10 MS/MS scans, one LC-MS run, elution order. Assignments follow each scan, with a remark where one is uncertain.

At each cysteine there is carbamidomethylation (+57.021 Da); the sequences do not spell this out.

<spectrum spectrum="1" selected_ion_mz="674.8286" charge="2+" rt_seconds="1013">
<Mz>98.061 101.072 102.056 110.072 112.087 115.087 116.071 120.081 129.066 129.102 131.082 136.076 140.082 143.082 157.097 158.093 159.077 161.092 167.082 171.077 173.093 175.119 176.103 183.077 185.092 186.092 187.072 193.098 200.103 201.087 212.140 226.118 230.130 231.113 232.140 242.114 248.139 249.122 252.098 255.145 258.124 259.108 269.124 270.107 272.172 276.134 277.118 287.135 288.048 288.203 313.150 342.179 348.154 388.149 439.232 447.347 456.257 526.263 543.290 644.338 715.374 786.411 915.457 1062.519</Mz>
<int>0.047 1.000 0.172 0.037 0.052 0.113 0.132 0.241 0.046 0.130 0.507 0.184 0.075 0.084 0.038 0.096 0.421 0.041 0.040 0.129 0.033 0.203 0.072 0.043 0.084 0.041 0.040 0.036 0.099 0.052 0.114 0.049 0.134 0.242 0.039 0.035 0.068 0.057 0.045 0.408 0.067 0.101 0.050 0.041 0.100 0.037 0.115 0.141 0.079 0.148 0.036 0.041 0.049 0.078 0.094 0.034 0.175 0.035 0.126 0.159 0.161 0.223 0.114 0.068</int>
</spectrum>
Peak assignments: 101.072 (imm. Q), 102.056 (imm. E), 112.087 (imm. R-NH3), 115.087 (int(AA-CO)), 120.081 (imm. F), 131.082 (a2), 143.082 (int(AA)), 157.097 (int(SP-CO)), 158.093 (y1-NH3), 159.077 (b2), 167.082 (int(SP-H2O)), 173.093 (int(AT)), 175.119 (y1), 183.077 (int(EA-H2O)), 185.092 (int(SP)), 200.103 (int(AQ)), 201.087 (int(EA)), 248.139 (int(QF-CO)), 249.122 (int(FE-CO)), 255.145 (y2-NH3), 259.108 (int(FE-H2O)), 269.124 (b3-H2O), 270.107 (b3-NH3), 272.172 (y2), 276.134 (int(QF)), 277.118 (int(FE)), 287.135 (b3), 342.179 (y3-NH3), 348.154 (int(FEA)), 439.232 (y4-NH3), 456.257 (y4), 526.263 (y5-NH3), 543.290 (y5), 644.338 (y6), 715.374 (y7), 786.411 (y8), 915.457 (y9), 1062.519 (y10)
Putative peptide: SAQFEAATSPSPR
Posterior probability: 99%
Mass error: +0.6 ppm; Order not fixed by the main ion series: S1-A2, P10-S11

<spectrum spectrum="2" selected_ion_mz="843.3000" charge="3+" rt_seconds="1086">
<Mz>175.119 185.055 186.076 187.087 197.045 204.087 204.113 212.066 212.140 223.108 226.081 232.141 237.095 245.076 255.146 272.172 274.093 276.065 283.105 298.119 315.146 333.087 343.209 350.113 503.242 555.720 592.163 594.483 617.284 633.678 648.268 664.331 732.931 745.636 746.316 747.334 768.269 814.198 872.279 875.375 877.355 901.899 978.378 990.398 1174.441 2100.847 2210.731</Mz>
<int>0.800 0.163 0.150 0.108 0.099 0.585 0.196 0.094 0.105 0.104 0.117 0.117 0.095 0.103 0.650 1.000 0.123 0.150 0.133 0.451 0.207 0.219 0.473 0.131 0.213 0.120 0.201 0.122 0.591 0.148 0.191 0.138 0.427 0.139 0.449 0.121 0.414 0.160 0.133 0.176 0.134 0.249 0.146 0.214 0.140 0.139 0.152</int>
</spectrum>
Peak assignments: 175.119 (y1), 245.076 (int(DE)), 255.146 (y2-NH3), 272.172 (y2), 276.065 (int(CD)), 298.119 (b2-NH3), 315.146 (b2), 333.087 (int(CDG)), 343.209 (y3), 503.242 (y4), 617.284 (y5), 875.375 (y7), 990.398 (y8), 1174.441 (y10-NH3)
Putative peptide: WQCDGQN(+0.98)DCGDNSDEENCAPR
Posterior probability: 40%
Other possibilities: WQCDGQ(+0.98)NDCGDNSDEENCAPR - 20%; WQCDGQNDCGDN(+0.98)SDEENCAPR - 15%; WQCDGQNDCGDNSDEENCAPR with an M+1 precursor - 10%

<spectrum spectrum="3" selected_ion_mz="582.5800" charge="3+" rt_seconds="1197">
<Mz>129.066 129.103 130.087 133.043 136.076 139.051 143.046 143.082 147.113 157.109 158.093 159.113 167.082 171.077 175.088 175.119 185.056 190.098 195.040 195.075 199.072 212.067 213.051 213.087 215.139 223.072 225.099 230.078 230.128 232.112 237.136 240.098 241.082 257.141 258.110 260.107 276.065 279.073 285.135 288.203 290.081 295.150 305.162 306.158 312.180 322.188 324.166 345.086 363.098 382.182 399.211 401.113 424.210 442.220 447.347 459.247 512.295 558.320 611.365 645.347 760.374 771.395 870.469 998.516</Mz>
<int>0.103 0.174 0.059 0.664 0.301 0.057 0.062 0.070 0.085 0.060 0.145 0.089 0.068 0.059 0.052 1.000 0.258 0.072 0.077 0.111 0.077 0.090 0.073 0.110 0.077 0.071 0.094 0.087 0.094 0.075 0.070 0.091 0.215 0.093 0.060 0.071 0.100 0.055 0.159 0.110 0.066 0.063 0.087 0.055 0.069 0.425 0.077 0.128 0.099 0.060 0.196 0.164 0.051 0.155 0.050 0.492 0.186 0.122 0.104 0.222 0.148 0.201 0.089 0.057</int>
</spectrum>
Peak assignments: 133.043 (imm. C(cam)), 157.109 (y1-H2O), 158.093 (y1-NH3), 175.119 (y1), 212.067 (b2-H2O), 213.051 (b2-NH3), 230.078 (b2), 295.150 (y2-NH3), 312.180 (y2), 382.182 (y3-NH3), 399.211 (y3), 512.295 (y4), 611.365 (y5), 771.395 (y6), 870.469 (y7), 998.516 (y8)
Putative peptide: DNN(+0.98)GGCEQVCVLSHR
Posterior probability: 85%
Mass error: -4.3 ppm; Order not fixed by the main ion series: D1-N2, N3-E7

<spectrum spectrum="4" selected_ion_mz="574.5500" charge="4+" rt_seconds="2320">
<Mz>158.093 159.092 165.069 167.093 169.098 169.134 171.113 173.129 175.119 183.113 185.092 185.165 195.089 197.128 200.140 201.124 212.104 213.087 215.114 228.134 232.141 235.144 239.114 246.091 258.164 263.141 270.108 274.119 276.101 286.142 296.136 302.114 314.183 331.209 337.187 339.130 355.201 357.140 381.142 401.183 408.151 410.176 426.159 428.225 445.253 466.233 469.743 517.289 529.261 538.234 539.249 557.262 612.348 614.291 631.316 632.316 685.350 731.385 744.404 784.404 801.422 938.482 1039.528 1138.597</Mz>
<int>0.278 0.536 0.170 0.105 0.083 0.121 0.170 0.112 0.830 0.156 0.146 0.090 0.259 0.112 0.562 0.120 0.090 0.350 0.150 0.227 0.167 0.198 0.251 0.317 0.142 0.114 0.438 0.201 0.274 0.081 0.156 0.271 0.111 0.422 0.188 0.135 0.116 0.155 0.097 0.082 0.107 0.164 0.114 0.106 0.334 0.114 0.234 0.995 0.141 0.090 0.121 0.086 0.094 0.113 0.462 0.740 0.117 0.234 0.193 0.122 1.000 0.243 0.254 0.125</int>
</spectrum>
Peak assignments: 158.093 (y1-NH3), 175.119 (y1), 228.134 (int(GIG)), 270.108 (int(PDG)), 296.136 (int(THG)), 314.183 (y3-NH3), 331.209 (y3), 357.140 (int(PDGS)), 428.225 (y4-NH3), 445.253 (y4), 469.743 (y9++), 557.262 (y5-NH3), 614.291 (y6-NH3), 631.316 (y6), 685.350 (b7), 744.404 (y7), 801.422 (y8), 938.482 (y9), 1039.528 (y10), 1138.597 (y11)
Putative peptide: IKPDGSSLMN(+0.98)IVTHGIGENGVR
Posterior probability: 85%
Mass error: +0.9 ppm; Order not fixed by the main ion series: I1-S7, L8-I11, G17-E18, G20-V21

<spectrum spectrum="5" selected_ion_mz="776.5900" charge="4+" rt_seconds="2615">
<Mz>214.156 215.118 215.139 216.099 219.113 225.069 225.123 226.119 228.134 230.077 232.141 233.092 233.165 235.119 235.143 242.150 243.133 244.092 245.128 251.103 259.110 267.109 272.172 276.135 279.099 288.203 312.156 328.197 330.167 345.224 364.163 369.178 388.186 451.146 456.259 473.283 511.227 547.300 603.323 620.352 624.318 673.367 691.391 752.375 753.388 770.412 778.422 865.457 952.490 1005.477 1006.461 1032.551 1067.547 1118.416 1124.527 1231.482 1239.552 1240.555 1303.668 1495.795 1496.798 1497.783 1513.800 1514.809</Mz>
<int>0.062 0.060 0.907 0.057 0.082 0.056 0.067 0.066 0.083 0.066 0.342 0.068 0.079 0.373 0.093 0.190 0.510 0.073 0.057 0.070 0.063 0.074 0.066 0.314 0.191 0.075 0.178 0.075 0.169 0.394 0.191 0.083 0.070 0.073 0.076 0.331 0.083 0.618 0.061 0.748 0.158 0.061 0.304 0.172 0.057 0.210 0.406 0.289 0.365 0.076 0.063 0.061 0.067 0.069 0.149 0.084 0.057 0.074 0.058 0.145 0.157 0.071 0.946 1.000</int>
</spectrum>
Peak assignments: 214.156 (int(LQ-CO)), 215.118 (y2-NH3), 215.139 (a2), 219.113 (int(AF)), 225.123 (b2-H2O), 228.134 (int(QV)), 232.141 (y2), 235.119 (int(PH)), 242.150 (int(LQ)), 243.133 (b2), 251.103 (int(YD-CO)), 267.109 (int(HE)), 276.135 (int(FQ)), 279.099 (int(YD)), 312.156 (b3-H2O), 328.197 (y3-NH3), 330.167 (b3), 345.224 (y3), 364.163 (int(PHE)), 451.146 (int(YDGD)), 456.259 (y4-NH3), 473.283 (y4), 511.227 (int(PHEF)), 603.323 (y5-NH3), 620.352 (y5), 624.318 (int(PHEFL)), 691.391 (y6), 752.375 (int(PHEFLQ)), 778.422 (y7), 865.457 (y8), 952.490 (y9), 1124.527 (y11), 1239.552 (y12), 1240.555 (y12 isotope)
Putative peptide: LESMDN(+0.98)CPHEFLQVYDGDSSSAFQLGR
Posterior probability: 50%
Other possibilities: LESMDNCPHEFLQ(+0.98)VYDGDSSSAFQLGR - 40%

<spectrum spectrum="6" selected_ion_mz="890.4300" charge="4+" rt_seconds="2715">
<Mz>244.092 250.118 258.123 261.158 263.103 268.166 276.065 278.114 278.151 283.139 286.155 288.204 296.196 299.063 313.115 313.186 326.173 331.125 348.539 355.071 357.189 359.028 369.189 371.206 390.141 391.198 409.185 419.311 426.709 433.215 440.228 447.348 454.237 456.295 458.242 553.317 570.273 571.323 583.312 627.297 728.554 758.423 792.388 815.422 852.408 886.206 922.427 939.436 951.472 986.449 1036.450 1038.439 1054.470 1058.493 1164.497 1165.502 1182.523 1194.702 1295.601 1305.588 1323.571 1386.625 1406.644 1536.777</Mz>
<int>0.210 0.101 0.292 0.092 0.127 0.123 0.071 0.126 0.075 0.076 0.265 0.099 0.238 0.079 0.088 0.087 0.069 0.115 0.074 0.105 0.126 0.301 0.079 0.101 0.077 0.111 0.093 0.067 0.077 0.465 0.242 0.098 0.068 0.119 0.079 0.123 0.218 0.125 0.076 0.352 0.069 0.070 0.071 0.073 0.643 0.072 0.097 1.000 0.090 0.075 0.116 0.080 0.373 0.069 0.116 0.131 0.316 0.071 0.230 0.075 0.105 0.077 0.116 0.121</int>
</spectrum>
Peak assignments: 244.092 (int(QD)), 250.118 (int(NY-CO)), 258.123 (int(WA)), 276.065 (int(DC)), 278.114 (int(NY)), 283.139 (int(PQG)), 286.155 (int(VW)), 296.196 (b3-H2O), 313.115 (int(SQD-H2O)), 313.186 (int(ALQ)), 331.125 (int(SQD)), 357.189 (int(VWA)), 371.206 (int(WAL)), 390.141 (int(CTQ)), 391.198 (int(NYL)), 426.709 (y8++), 433.215 (y4), 458.242 (int(TVWA)), 553.317 (b5-H2O), 570.273 (y5), 571.323 (b5), 627.297 (y6), 852.408 (y8), 922.427 (y9-NH3), 939.436 (y9), 1036.450 (y10-H2O), 1054.470 (y10), 1164.497 (y11-H2O), 1165.502 (y11-NH3), 1182.523 (y11), 1295.601 (y12), 1406.644 (y13-NH3)
Putative peptide: ITVWALQLTSQDCTQNYLQLQDSPQGHGNSR
Posterior probability: 90%
Mass error: -1.4 ppm; Order not fixed by the main ion series: I1-A5, L6-Q19, P24-Q25, G28-R31

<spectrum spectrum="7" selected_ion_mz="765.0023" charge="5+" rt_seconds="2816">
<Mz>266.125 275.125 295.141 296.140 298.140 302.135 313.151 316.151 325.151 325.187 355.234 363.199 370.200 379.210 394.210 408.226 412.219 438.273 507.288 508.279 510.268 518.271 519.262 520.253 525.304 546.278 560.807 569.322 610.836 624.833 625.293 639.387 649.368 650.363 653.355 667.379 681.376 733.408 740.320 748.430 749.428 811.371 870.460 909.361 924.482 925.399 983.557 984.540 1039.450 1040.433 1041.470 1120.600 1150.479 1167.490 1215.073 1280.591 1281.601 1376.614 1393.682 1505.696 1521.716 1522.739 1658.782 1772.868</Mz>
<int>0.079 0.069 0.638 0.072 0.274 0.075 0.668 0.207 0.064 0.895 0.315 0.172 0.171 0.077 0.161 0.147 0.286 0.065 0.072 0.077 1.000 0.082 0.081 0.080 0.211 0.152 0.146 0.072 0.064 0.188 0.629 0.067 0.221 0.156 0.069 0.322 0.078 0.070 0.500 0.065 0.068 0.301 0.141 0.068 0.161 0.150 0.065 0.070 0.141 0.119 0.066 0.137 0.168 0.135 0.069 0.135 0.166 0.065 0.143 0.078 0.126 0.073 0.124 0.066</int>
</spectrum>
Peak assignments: 266.125 (int(HQ)), 275.125 (int(HH)), 298.140 (int(ISD-H2O)), 302.135 (int(SDV)), 313.151 (y5++), 316.151 (int(ISD)), 325.187 (int(LPN)), 355.234 (b3), 363.199 (y3), 379.210 (int(LHQ)), 412.219 (int(PNTV)), 438.273 (int(PVQI)), 510.268 (y4), 525.304 (int(PNTVI)), 625.293 (y5), 639.387 (a6), 649.368 (b6-H2O), 650.363 (b6-NH3), 667.379 (b6), 740.320 (y6), 748.430 (b7-H2O), 749.428 (b7-NH3), 811.371 (y7), 925.399 (y8), 1039.450 (y9), 1150.479 (y10-NH3), 1167.490 (y10), 1280.591 (y11), 1281.601 (y11 isotope), 1393.682 (y12), 1521.716 (y13), 1658.782 (y14)
Putative peptide: IQLPNTVISDVPVQISAHHLHQLLQNNADDFTSR
Posterior probability: 90%
Mass error: +2.5 ppm; Order not fixed by the main ion series: I1-L3, P4-T6, V7-L20, T32-R34

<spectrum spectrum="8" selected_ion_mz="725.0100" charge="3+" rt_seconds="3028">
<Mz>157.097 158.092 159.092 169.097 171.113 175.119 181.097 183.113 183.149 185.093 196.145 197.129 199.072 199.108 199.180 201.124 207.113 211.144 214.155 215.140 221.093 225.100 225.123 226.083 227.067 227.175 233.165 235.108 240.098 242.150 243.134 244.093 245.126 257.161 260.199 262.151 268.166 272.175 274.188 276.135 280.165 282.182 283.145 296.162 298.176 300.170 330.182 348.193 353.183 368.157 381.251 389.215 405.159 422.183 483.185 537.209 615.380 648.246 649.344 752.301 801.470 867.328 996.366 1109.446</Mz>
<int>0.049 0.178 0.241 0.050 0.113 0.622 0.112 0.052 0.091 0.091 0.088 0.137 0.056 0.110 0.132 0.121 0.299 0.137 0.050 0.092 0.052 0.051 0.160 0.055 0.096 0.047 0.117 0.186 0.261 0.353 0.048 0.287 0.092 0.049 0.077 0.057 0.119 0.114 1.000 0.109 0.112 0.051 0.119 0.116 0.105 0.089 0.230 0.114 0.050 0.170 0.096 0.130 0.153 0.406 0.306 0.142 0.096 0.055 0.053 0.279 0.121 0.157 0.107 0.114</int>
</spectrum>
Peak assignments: 158.092 (y1-NH3), 175.119 (y1), 214.155 (a2), 225.123 (b2-NH3), 242.150 (b2), 245.126 (y2-NH3), 262.151 (y2), 330.182 (int(LSF-H2O)), 348.193 (int(LSF)), 405.159 (y3-NH3), 422.183 (y3), 537.209 (y4), 648.246 (y5-NH3), 752.301 (y6), 867.328 (y7), 996.366 (y8), 1109.446 (y9)
Putative peptide: LQLSFISFQLEDSQDCSR
Posterior probability: 99%
Mass error: -3.5 ppm; Order not fixed by the main ion series: L1-Q2, L3-Q9, S13-Q14

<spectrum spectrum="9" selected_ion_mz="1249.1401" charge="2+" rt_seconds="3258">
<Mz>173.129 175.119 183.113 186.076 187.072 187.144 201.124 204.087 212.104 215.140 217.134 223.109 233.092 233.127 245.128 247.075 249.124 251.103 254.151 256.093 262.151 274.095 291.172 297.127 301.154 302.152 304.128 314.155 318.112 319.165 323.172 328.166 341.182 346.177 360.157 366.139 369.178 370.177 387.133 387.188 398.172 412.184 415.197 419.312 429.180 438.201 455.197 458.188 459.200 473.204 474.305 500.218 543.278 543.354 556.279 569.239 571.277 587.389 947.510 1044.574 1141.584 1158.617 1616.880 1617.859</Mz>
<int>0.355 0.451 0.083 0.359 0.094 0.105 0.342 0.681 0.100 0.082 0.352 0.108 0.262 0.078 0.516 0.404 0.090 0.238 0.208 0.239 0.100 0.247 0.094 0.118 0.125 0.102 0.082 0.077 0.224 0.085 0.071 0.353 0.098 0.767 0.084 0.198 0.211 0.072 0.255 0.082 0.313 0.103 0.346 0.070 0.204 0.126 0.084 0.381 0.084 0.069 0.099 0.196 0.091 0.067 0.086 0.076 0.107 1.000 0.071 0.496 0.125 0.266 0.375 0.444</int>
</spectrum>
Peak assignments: 175.119 (y1), 223.109 (a2), 233.092 (b2-H2O), 245.128 (y2-NH3), 251.103 (b2), 262.151 (y2), 318.112 (int(MDA)), 346.177 (b3-H2O), 360.157 (int(IMD)), 387.188 (int(DASL)), 458.188 (int(PSTGD)), 474.305 (y4), 571.277 (int(PSTGDI)), 587.389 (y5), 947.510 (y9), 1044.574 (y10), 1141.584 (y11-NH3), 1158.617 (y11), 1616.880 (y15)
Putative peptide: YSIMDASLPFTINPSTGDIVISR
Posterior probability: 90%
Mass error: +3.5 ppm; Order not fixed by the main ion series: Y1-S2, I3-L8, P9-I12, S15-D18, V20-I21

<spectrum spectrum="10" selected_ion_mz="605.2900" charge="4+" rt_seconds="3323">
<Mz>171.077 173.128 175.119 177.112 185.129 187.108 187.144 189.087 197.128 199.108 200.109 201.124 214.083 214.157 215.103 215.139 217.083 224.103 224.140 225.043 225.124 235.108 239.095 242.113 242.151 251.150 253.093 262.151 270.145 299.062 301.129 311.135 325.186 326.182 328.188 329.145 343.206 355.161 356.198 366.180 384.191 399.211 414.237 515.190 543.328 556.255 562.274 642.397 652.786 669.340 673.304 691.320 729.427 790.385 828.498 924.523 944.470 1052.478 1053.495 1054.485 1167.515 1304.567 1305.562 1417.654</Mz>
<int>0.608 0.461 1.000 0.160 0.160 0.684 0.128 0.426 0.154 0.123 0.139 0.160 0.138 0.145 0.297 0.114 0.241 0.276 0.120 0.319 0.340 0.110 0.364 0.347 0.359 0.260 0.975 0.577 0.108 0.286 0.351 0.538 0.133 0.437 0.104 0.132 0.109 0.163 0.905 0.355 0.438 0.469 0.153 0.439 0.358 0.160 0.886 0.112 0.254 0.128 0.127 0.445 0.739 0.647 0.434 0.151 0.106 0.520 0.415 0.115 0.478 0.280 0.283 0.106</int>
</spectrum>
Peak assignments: 175.119 (y1), 189.087 (a2), 200.109 (y3++), 217.083 (b2), 224.103 (int(PGS-H2O)), 242.113 (int(PGS)), 262.151 (y2), 329.145 (int(PGSS)), 366.180 (int(IHD)), 399.211 (y3), 515.190 (int(HDFD)), 562.274 (y4), 652.786 (y10++), 673.304 (y5-H2O), 691.320 (y5), 790.385 (y6), 1052.478 (y8), 1167.515 (y9), 1304.567 (y10), 1305.562 (y10 isotope), 1417.654 (y11)
Putative peptide: TDPGSSIQLTIHDFDVEYHSR with an M+1 precursor
Posterior probability: 90%
Order not fixed by the main ion series: T1-D2, P3-T10, F14-D15

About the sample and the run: The biological source of the sample is Homo sapiens. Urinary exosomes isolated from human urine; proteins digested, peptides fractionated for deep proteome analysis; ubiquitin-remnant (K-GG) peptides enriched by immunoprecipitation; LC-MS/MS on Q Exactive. Sample conditions: material: urinary exosomes. Protein digestion was performed with trypsin. The method of fragmentation was HCD.